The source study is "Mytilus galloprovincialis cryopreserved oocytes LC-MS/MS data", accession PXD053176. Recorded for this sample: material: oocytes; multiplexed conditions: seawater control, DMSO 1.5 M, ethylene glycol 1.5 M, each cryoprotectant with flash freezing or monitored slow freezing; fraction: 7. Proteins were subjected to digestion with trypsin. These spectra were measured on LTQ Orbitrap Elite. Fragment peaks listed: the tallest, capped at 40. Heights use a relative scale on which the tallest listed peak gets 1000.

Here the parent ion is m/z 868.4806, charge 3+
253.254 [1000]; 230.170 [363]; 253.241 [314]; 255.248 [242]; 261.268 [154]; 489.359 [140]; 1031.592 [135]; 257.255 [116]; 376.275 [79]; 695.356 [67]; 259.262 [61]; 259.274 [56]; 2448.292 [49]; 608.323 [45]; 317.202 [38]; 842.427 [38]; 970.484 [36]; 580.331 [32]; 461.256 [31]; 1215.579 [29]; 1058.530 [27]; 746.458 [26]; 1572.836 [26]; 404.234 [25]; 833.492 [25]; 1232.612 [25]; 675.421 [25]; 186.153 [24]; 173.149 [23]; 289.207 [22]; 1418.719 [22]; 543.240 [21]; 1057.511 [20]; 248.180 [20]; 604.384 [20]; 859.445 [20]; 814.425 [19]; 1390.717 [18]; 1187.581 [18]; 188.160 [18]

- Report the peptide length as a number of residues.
  The peptide is 19 residues long.

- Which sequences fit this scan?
  (tmt)-SSGFSFQSGTK(tmt)PTSAADIK(tmt) 0.99

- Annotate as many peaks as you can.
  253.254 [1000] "unknown"; 230.170 [363] "tag ion"; 253.241 [314] "unknown"; 255.248 [242] "unknown"; 261.268 [154] "unknown"; 489.359 [140] "y2"; 1031.592 [135] "y8"; 257.255 [116] "unknown"; 376.275 [79] "y1"; 695.356 [67] "b5"; 259.262 [61] "unknown"; 259.274 [56] "unknown"; 2448.292 [49] "unknown"; 608.323 [45] "b4"; 317.202 [38] "b1"; 842.427 [38] "b6"; 970.484 [36] "b7"; 580.331 [32] "a4"; 461.256 [31] "b3"; 1215.579 [29] "b10"; 1058.530 [27] "unknown"; 746.458 [26] "y5"; 1572.836 [26] "b11"; 404.234 [25] "b2"; 833.492 [25] "y6"; 1232.612 [25] "unknown"; 675.421 [25] "y4"; 186.153 [24] "unknown"; 173.149 [23] "unknown"; 289.207 [22] "a1"; 1418.719 [22] "unknown"; 543.240 [21] "int PTSAAD"; 1057.511 [20] "b8"; 248.180 [20] "unknown"; 604.384 [20] "y3"; 859.445 [20] "unknown"; 814.425 [19] "a6"; 1390.717 [18] "unknown"; 1187.581 [18] "a10"; 188.160 [18] "unknown"

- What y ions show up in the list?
  y1, y2, y3, y4, y5, y6 and y8.

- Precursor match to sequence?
  m/z (calc) = 868.4810; error = -0.4 ppm.